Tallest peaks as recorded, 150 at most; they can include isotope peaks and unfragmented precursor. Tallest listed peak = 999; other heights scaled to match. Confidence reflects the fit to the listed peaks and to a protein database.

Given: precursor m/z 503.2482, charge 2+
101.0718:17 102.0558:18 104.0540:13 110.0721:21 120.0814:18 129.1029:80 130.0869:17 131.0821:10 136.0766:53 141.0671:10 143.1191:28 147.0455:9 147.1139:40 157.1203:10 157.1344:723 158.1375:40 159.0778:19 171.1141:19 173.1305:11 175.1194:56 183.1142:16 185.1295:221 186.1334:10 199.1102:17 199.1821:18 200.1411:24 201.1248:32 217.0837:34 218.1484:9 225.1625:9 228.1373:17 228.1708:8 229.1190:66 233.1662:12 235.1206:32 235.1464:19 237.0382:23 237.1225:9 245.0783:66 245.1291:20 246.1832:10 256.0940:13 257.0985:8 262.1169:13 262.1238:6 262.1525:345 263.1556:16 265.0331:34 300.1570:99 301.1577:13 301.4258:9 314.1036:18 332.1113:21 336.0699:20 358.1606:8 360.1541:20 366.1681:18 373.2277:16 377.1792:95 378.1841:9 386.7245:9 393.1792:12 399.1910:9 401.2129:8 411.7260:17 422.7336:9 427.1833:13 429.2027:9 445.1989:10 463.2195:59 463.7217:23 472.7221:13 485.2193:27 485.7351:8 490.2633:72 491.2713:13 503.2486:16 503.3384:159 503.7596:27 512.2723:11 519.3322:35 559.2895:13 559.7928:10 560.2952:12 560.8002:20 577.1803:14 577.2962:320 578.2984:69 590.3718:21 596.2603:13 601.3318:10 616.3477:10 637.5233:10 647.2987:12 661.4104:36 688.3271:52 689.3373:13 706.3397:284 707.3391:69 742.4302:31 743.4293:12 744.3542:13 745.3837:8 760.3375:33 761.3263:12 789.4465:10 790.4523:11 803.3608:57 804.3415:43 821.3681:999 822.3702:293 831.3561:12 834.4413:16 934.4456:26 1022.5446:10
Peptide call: ALDESIDSR (prob. 99%)
Calculated monoisotopic mass: 1004.4775 Da
Source protein: Type I-C CRISPR-associated protein Cas8c/Csd1 (cas8c, A0A4P6HIV2)
Precursor neutral mass: 1004.482 Da
Residues whose order the peaks leave open: none
Ions assigned: 175.1194 -> y1, 262.1525 -> y2, 377.1792 -> y3, 490.2633 -> y4, 577.2962 -> y5, 706.3397 -> y6, 821.3681 -> y7, 934.4456 -> y8, 185.1295 -> b2, 300.1570 -> b3, 429.2027 -> b4, 245.1291 -> y2-NH3, 360.1541 -> y3-NH3, 237.1225 -> y4-NH3++, 559.2895 -> y5-H2O, 688.3271 -> y6-H2O, 803.3608 -> y7-H2O, 804.3415 -> y7-NH3, 157.1344 -> a2, 503.2486 -> prec++, 173.1305 -> int. SI-CO, 183.1142 -> int. SI-H2O, 201.1248 -> int. SI, 217.0837 -> int. ES, 229.1190 -> int. LD, 245.0783 -> int. DE, 332.1113 -> int. DES, 358.1606 -> int. LDE, 102.0558 -> imm E, 158.1375 -> a2 isotope, 186.1334 -> b2 isotope, 263.1556 -> y2 isotope, 301.1577 -> b3 isotope, 378.1841 -> y3 isotope, 491.2713 -> y4 isotope, 578.2984 -> y5 isotope, 707.3391 -> y6 isotope, 822.3702 -> y7 isotope

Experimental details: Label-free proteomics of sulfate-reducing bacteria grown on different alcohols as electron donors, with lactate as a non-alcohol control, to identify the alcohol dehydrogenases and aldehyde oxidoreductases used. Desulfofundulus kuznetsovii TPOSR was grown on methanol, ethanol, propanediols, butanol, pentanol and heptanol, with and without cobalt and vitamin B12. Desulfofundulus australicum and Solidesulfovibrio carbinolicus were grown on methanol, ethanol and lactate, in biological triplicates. The protein sample was treated with trypsin for digestion. Setup: Orbitrap Exploris 480, HCD.